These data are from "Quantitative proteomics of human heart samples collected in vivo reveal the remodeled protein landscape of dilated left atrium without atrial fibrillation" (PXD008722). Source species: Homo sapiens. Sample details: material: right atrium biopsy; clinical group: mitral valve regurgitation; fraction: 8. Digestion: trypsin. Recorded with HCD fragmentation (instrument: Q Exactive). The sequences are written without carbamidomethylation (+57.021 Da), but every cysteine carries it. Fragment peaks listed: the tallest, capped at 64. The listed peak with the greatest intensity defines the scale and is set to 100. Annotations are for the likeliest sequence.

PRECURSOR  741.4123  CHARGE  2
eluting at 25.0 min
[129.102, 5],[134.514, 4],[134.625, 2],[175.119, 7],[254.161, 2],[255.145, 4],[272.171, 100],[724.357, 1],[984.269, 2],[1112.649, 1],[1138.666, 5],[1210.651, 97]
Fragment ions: 175.119 [y1 +R], 272.171 [y2 +P], 1210.651 [b12], 254.161 [y2-H2O], 255.145 [y2-NH3]
Putative IDs:
1) ARQQVASLIGADPR - 60%
Measured neutral mass: 1480.810 Da